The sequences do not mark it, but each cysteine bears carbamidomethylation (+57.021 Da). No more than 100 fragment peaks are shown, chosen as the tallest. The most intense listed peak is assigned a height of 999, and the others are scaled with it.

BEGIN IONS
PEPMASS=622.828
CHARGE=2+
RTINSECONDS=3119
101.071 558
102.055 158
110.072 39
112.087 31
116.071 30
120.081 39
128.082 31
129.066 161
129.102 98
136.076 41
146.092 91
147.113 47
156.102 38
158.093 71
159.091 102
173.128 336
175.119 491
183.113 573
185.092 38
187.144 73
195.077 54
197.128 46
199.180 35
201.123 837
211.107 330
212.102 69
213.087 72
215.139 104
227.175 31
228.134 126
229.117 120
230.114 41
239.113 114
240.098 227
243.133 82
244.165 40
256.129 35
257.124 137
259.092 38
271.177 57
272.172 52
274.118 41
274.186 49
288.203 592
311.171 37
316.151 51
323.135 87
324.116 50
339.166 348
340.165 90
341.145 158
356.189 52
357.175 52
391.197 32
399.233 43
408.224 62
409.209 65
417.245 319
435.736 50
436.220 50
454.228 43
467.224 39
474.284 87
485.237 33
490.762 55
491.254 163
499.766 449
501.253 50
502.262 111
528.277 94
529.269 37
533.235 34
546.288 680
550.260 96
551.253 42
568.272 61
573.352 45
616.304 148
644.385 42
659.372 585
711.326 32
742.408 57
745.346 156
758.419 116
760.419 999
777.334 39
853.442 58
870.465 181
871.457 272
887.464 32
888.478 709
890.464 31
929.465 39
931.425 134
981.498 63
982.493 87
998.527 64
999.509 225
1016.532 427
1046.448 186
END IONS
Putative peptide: EVQQTLEELR
Certainty: 99%
Competing matches: none
Modified residues: none
Monoisotopic mass: 1243.6408 Da
Intensity explained: 66%
Backbone bonds with an ion: 8 of 9
Taxon: Homo sapiens
Precursor neutral mass: 1243.641 Da
Order not shown by the fragments: E1-V2
Labelled peaks: 760.419 y6, 201.123 a2, 888.478 y7, 546.288 y4, 288.203 y2, 659.372 y5, 101.071 immonium Q, 175.119 y1, 499.766 y8-18^2, 1016.532 y8, 339.166 b3-18, 211.107 b2-18, 417.245 y3, 871.457 y7-17, 999.509 y8-17, 870.465 y7-18, 102.055 a1, 257.124 internal QQ, 228.134 internal VQ, 229.117 b2, 215.139 internal TL, 528.277 y4-18, 243.133 internal LE, 187.144 internal TL-28, 158.093 y1-17, 212.102 internal QT-18, 998.527 y8-18, 568.272 b5-18, 742.408 y6-18, 271.177 y2-17, 357.175 b3, 435.736 y7-18^2, 197.128 internal TL-18, 399.233 y3-18, 230.114 internal QT, 467.224 b4-18, 259.092 internal EE, 485.237 b4, 112.087 immonium R-17
Probable co-eluting peptide: SLDWENPTER (2+, m/z 623.79): 316.151 b3, 502.262 y4, 616.304 y5, 745.346 y6, 931.425 y7, 1046.448 y8

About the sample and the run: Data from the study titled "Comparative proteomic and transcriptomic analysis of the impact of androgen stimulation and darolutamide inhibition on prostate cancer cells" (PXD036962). The sample analysed here came from Homo sapiens. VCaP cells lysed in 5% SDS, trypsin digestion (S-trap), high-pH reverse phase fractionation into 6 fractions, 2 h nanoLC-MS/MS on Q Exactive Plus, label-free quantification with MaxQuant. enzyme=trypsin. Spectra from Q Exactive Plus, fragmentation method HCD.